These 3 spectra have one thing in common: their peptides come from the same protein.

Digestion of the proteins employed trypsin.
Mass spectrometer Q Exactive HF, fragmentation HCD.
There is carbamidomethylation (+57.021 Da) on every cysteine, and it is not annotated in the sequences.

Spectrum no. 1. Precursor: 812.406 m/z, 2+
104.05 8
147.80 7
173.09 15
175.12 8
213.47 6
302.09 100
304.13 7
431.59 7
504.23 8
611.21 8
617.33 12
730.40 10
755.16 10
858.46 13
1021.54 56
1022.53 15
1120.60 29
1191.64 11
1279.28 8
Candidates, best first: {"TAMEAVYQLLDVDR": "99%"}
Fragment annotation:
104.05 8 imm M
147.80 7 ?
173.09 15 b2
175.12 8 y1
213.47 6 ?
302.09 100 ?
304.13 7 b3
431.59 7 ?
504.23 8 ?
611.21 8 ?
617.33 12 y5
730.40 10 y6
755.16 10 ?
858.46 13 y7
1021.54 56 y8
1022.53 15 ?
1120.60 29 y9
1191.64 11 y10
1279.28 8 ?

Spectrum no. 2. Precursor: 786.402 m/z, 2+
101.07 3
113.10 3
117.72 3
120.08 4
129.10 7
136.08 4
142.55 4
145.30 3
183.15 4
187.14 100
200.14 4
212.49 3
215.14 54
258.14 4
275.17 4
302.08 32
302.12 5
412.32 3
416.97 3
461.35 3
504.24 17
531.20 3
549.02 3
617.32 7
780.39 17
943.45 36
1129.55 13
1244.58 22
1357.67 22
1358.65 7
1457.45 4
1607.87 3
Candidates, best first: {"TILDSVYYLNDQK": "99%"}
Fragment annotation:
101.07 3 imm Q
113.10 3 ?
117.72 3 ?
120.08 4 ?
129.10 7 y1-H2O
136.08 4 imm Y
142.55 4 ?
145.30 3 ?
183.15 4 ?
187.14 100 a2
200.14 4 ?
212.49 3 ?
215.14 54 b2
258.14 4 y2-NH3
275.17 4 y2
302.08 32 ?
302.12 5 ?
412.32 3 ?
416.97 3 ?
461.35 3 ?
504.24 17 y4
531.20 3 ?
549.02 3 ?
617.32 7 y5
780.39 17 y6
943.45 36 y7
1129.55 13 y9
1244.58 22 y10
1357.67 22 y11
1358.65 7 ?
1457.45 4 ?
1607.87 3 ?

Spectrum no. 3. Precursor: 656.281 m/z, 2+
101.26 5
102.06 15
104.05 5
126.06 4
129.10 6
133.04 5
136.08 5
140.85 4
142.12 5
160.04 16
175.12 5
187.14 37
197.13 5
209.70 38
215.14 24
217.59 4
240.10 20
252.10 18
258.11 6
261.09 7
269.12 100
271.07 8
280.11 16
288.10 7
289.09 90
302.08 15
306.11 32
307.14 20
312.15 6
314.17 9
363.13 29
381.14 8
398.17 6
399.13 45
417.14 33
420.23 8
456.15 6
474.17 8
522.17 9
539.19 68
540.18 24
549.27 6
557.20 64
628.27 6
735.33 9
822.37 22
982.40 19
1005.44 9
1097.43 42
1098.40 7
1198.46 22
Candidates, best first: {"ITDCSGEEICK": "99%"}
Fragment annotation:
101.26 5 ?
102.06 15 imm E
104.05 5 ?
126.06 4 ?
129.10 6 y1-H2O
133.04 5 imm C(cam)
136.08 5 ?
140.85 4 ?
142.12 5 ?
160.04 16 ?
175.12 5 ?
187.14 37 a2
197.13 5 b2-H2O
209.70 38 ?
215.14 24 b2
217.59 4 ?
240.10 20 ?
252.10 18 ?
258.11 6 ?
261.09 7 ?
269.12 100 ?
271.07 8 ?
280.11 16 ?
288.10 7 ?
289.09 90 ?
302.08 15 ?
306.11 32 ?
307.14 20 y2
312.15 6 b3-H2O
314.17 9 ?
363.13 29 ?
381.14 8 ?
398.17 6 ?
399.13 45 ?
417.14 33 ?
420.23 8 y3
456.15 6 ?
474.17 8 ?
522.17 9 ?
539.19 68 ?
540.18 24 ?
549.27 6 y4
557.20 64 ?
628.27 6 ?
735.33 9 y6
822.37 22 y7
982.40 19 y8
1005.44 9 ?
1097.43 42 y9
1098.40 7 ?
1198.46 22 y10

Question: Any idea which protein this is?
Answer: Oleate hydratase (BSQ49_02095, A0A3Q8CY23, Liquorilactobacillus hordei).

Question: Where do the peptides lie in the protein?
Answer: ITDCSGEEICK (427-437), TAMEAVYQLLDVDR (513-526), TILDSVYYLNDQK (540-552).

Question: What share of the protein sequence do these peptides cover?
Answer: Coverage: 38 of 589 residues, 6%.